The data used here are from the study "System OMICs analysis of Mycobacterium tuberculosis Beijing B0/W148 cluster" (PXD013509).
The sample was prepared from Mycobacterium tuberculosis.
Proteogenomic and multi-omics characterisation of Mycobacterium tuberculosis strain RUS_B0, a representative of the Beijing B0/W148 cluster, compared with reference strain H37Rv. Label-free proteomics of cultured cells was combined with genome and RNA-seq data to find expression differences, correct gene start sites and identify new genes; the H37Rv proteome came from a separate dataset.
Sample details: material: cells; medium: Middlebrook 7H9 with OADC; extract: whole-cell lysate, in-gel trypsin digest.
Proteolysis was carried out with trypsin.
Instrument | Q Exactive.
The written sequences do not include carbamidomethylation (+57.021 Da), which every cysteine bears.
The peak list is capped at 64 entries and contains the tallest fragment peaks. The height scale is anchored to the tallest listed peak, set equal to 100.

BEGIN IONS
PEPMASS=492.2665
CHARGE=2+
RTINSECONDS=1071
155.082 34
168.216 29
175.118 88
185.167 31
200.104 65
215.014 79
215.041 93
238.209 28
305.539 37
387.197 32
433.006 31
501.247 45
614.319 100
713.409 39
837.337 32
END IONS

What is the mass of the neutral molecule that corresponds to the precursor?
Evaluating 2 × (m/z − 1.00728) gives 982.518 Da.

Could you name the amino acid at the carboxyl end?
R, that is, arginine.

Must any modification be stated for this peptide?
No modifications to list.

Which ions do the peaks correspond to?
y1 at 175.118 | y3 at 387.197 | y4 at 501.247 | y5 at 614.319 | b3 at 200.104

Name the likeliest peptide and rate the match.
AGAAVINPDR
Assignment confidence: almost certain

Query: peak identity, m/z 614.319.
Ion: y5. m/z: 614.319. Corresponds to the last 5 residues (INPDR), charge 1+.